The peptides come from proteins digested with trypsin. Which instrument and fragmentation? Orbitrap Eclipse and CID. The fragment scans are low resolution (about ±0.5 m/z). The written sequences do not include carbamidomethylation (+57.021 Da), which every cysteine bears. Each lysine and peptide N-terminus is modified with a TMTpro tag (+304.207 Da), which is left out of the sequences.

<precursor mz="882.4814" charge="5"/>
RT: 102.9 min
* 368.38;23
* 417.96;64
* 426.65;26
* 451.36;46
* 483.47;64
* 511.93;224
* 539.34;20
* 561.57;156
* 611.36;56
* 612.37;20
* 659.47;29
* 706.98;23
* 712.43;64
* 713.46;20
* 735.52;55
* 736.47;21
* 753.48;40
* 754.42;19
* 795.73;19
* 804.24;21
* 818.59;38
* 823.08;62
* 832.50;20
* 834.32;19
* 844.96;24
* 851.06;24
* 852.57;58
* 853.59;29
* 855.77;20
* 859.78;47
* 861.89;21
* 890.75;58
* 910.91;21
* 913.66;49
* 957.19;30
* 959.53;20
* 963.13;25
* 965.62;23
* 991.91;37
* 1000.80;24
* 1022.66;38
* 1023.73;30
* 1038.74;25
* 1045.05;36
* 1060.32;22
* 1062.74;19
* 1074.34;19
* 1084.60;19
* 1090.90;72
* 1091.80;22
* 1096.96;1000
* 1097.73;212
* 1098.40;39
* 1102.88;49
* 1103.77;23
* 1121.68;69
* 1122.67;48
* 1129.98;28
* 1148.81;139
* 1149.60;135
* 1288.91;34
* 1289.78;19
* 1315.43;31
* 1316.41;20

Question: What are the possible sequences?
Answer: {"AYLTVLGVPEKPQISGFSSPVMEGDLMQLTCK": 0.99}

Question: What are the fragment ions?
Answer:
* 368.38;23 [?]
* 417.96;64 [?]
* 426.65;26 [?]
* 451.36;46 [y1]
* 483.47;64 [?]
* 511.93;224 [b7²⁺]
* 539.34;20 [b2]
* 561.57;156 [b8²⁺]
* 611.36;56 [y2]
* 612.37;20 [y2 M+1]
* 659.47;29 [?]
* 706.98;23 [?]
* 712.43;64 [y3]
* 713.46;20 [y3 M+1]
* 735.52;55 [b4-H2O]
* 736.47;21 [b4-H2O M+1]
* 753.48;40 [b4]
* 754.42;19 [b4 M+1]
* 795.73;19 [?]
* 804.24;21 [?]
* 818.59;38 [?]
* 823.08;62 [?]
* 832.50;20 [?]
* 834.32;19 [?]
* 844.96;24 [?]
* 851.06;24 [?]
* 852.57;58 [b5]
* 853.59;29 [b5 M+1]
* 855.77;20 [?]
* 859.78;47 [?]
* 861.89;21 [?]
* 890.75;58 [?]
* 910.91;21 [?]
* 913.66;49 [?]
* 957.19;30 [?]
* 959.53;20 [?]
* 963.13;25 [?]
* 965.62;23 [b6]
* 991.91;37 [?]
* 1000.80;24 [?]
* 1022.66;38 [b7]
* 1023.73;30 [b7 M+1]
* 1038.74;25 [?]
* 1045.05;36 [?]
* 1060.32;22 [?]
* 1062.74;19 [?]
* 1074.34;19 [?]
* 1084.60;19 [y6]
* 1090.90;72 [?]
* 1091.80;22 [?]
* 1096.96;1000 [y24³⁺]
* 1097.73;212 [?]
* 1098.40;39 [?]
* 1102.88;49 [?]
* 1103.77;23 [?]
* 1121.68;69 [b8]
* 1122.67;48 [?]
* 1129.98;28 [?]
* 1148.81;139 [y26³⁺]
* 1149.60;135 [?]
* 1288.91;34 [?]
* 1289.78;19 [?]
* 1315.43;31 [y21²⁺]
* 1316.41;20 [?]

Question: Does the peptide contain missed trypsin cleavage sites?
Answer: No site was missed.

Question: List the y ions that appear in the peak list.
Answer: y1, y2, y3, y6, y21, y24 and y26.

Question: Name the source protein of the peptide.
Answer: Cell adhesion molecule 2 (CADM2, Q8N3J6), residues 116 to 147.

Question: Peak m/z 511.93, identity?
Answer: The identity of the m/z 511.93 peak is b7²⁺: the first 7 residues (AYLTVLG), charge 2+.